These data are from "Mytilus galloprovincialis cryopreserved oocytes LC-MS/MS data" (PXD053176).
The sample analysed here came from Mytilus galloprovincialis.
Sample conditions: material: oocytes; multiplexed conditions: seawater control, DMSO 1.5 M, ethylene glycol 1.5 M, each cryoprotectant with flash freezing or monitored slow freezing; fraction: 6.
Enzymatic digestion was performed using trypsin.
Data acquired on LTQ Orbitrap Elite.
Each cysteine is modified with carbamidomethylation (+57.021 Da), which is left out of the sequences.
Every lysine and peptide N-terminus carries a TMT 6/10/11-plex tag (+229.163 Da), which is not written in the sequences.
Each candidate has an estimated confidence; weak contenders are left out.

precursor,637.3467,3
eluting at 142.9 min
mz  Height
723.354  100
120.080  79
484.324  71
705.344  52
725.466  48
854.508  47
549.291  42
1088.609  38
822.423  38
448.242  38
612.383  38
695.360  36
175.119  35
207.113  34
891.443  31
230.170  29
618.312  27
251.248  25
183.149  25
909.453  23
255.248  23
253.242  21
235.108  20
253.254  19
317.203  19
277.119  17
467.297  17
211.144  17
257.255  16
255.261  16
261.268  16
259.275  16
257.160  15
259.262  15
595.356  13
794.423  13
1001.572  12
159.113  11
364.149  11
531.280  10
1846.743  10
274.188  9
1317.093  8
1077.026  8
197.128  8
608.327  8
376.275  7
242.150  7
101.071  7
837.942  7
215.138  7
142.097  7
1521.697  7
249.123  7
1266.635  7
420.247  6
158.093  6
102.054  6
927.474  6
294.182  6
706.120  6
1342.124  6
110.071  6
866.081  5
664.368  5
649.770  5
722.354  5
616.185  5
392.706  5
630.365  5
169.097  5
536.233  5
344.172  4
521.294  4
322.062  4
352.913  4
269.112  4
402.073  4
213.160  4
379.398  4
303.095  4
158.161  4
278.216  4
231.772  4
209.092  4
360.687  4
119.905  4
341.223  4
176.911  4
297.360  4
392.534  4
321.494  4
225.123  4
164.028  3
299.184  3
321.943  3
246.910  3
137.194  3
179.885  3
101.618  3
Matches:
1. SMTSSVSFELQPIVR | firm
Mods: only the fixed ones
Formula: C81[13C]4H141N20[15N]O26S
Mass error: +0.0 ppm
Backbone bonds with an ion: 12 of 14
Neutral mass: 1909.018 Da
Matched peaks: 101.071 -> imm(Q), 102.054 -> imm(E), 120.080 -> imm(F), 158.093 -> y(1)-NH3, 175.119 -> y(1), 183.149 -> internal PI-CO, 207.113 -> internal SF-CO, 211.144 -> internal PI, 213.160 -> internal IV, 230.170 -> whole tag, 235.108 -> internal SF, 242.150 -> internal LQ, 249.123 -> internal FE-CO, 257.160 -> y(2)-NH3, 274.188 -> y(2), 277.119 -> internal FE, 317.203 -> b(1), 364.149 -> internal SFE, 420.247 -> a(2), 448.242 -> b(2), 467.297 -> y(4)-NH3, 484.324 -> y(4), 521.294 -> a(3), 531.280 -> b(3)-H2O, 549.291 -> b(3), 595.356 -> y(5)-NH3, 612.383 -> y(5), 618.312 -> b(4)-H2O, 695.360 -> a(5), 705.344 -> b(5)-H2O, 723.354 -> b(5), 725.466 -> y(6), 794.423 -> a(6), 822.423 -> b(6), 854.508 -> y(7), 891.443 -> b(7)-H2O, 909.453 -> b(7), 1001.572 -> y(8), 1088.609 -> y(9)